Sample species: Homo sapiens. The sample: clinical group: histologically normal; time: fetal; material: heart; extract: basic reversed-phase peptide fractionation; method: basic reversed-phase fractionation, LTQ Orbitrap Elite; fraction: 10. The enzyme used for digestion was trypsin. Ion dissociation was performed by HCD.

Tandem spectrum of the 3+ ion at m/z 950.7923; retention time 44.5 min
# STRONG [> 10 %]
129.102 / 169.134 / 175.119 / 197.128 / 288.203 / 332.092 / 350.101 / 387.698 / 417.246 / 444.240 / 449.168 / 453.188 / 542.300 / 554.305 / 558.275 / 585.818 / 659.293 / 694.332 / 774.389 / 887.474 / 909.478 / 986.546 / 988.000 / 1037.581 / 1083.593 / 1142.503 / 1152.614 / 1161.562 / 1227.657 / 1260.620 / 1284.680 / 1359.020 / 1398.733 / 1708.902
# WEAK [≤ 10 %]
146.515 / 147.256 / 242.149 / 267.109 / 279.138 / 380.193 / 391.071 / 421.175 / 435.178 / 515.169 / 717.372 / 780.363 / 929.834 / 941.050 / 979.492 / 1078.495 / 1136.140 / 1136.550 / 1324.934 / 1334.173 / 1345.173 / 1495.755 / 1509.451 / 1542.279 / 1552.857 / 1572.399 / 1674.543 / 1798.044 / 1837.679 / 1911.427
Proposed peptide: DSM(+15.99)VIQWHEPVNNGGSPVIGYHLER (confidence 0.99)
Mods: oxidation on M3; Formula: C125H188N36O39S; Precursor error: -0.2 ppm; Protein match: Titin (TTN, Q8WZ42); Protein's organism: Homo sapiens; Precursor neutral mass: 2849.355 Da; Residues whose order the peaks leave open: D1-M3, I5-W7, H8-E9, P10-N12, L23-E24
Fragment assignments: 169.134 internal PV-CO, 175.119 y1, 197.128 internal PV, 242.149 internal IQ, 267.109 internal HE, 332.092 b3-H2O, 350.101 b3, 380.193 internal HLE, 387.698 y6++, 417.246 y3, 421.175 a4, 435.178 internal WHE-H2O, 444.240 y7++, 449.168 b4, 453.188 internal WHE, 542.300 y9++, 554.305 y4, 585.818 y10++, 717.372 y5, 774.389 y6, 887.474 y7, 979.492 y18-NH3++, 986.546 y8, 988.000 y18++, 1078.495 b9-CH4SO, 1083.593 y9, 1136.550 y20-NH3++, 1142.503 b9, 1152.614 y10-H2O, 1227.657 y11, 1284.680 y12, 1398.733 y13, 1495.755 y14-NH3, 1708.902 y16